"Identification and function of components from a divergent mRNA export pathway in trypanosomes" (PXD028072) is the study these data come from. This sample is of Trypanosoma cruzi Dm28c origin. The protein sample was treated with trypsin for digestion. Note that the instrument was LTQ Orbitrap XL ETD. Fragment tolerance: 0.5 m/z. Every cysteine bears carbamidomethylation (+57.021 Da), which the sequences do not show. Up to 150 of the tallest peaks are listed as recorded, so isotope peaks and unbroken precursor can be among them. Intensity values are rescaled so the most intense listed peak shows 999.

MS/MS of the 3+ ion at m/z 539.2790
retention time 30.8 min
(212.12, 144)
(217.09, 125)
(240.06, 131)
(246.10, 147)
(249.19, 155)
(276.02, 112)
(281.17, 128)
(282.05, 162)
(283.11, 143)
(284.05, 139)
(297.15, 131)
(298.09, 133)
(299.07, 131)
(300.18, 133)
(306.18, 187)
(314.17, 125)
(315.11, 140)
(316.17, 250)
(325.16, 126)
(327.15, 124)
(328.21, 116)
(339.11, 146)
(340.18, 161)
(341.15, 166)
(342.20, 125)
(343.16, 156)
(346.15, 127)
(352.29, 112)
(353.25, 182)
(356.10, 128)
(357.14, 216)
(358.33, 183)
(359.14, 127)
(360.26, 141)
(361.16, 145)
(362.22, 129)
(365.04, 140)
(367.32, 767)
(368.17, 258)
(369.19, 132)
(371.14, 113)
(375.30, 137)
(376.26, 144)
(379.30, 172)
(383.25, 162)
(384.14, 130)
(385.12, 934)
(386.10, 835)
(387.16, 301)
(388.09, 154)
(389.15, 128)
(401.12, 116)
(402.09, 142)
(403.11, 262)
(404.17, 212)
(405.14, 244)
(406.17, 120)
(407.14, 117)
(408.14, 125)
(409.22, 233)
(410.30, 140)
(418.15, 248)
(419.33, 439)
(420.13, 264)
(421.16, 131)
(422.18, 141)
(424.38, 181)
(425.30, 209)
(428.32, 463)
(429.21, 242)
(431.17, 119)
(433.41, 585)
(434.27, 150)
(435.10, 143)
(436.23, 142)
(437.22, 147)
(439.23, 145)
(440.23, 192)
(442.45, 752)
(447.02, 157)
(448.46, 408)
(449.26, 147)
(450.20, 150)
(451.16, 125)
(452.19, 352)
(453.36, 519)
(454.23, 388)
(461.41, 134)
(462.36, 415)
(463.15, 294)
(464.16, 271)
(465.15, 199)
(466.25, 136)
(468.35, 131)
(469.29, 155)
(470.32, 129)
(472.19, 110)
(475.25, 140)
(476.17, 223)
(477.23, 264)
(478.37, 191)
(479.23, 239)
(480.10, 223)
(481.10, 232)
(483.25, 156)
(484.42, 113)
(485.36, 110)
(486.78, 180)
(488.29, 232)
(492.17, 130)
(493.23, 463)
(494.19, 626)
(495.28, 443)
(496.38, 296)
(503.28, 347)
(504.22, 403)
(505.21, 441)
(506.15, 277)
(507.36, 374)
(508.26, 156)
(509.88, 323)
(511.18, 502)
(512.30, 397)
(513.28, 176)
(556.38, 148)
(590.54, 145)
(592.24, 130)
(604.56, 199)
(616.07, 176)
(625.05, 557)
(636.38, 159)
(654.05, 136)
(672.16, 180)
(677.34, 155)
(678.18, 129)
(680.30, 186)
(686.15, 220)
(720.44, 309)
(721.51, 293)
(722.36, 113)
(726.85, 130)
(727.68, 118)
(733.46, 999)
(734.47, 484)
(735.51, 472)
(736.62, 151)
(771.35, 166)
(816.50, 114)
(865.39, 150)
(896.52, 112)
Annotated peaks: 246.10 y2 +VK | 409.22 y3 +Y | 636.38 y5 +NL | 733.46 y6 +P | 367.32 y6²⁺ | 896.52 y7 +Y | 625.05 y10²⁺ +HSK | 240.06 b2 +(pyro)-QQ | 505.21 b4 +QH | 592.24 b5 +S | 720.44 b6 +K | 442.45 b7²⁺ +Y | 734.47 y6+i
Call: (pyro)-QQQHSKYPNLYVK, 0.99
Mods: cyclisation to pyroglutamate on the N-terminus
Monoisotopic mass: 1614.8154 Da
Share of listed intensity explained: 15%
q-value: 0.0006
Observed mass: 1614.815 Da
Residues the ladder does not order: Q1-Q2, N9-L10, V12-K13